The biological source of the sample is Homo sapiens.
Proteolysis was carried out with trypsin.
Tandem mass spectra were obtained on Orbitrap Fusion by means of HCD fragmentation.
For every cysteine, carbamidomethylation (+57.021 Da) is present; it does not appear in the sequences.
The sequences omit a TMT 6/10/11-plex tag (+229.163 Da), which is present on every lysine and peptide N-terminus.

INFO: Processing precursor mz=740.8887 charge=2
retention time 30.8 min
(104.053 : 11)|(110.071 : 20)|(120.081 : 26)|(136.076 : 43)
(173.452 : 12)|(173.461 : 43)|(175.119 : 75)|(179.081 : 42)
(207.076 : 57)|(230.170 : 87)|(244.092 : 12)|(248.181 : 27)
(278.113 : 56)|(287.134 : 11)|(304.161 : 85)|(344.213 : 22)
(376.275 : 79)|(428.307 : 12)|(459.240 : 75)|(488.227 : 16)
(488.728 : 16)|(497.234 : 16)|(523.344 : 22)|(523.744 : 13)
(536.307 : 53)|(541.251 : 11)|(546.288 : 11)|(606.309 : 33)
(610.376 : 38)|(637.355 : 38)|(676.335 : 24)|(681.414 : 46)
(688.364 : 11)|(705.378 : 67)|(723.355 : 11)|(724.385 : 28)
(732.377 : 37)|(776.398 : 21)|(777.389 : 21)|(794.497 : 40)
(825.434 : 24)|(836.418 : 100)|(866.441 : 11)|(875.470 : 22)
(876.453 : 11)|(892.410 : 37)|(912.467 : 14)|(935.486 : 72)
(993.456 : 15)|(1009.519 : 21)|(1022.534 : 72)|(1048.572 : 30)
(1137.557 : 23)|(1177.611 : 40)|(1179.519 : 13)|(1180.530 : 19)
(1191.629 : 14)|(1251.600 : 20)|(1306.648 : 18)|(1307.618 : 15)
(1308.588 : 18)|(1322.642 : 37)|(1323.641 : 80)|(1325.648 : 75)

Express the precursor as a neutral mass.
1479.763 Da, from (m/z − 1.00728) × 2.

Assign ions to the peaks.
[(175.119, "y1 +R"), (304.161, "y2 +E"), (546.288, "y4 +LE"), (776.398, "y6 +MV"), (875.470, "y7 +V"), (1022.534, "y8 +F"), (1137.557, "y9 +D"), (344.213, "b1 +N"), (459.240, "b2 +D"), (606.309, "b3 +F"), (705.378, "b4 +V"), (836.418, "b5 +M"), (935.486, "b6 +V"), (1048.572, "b7 +L"), (1177.611, "b8 +E"), (1306.648, "b9 +E"), (287.134, "y2-17"), (732.377, "precursor-17^2"), (104.053, "imm(M)"), (120.081, "imm(F)"), (230.170, "cleaved tag")]

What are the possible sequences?
1. NDFVMVLEER, 99%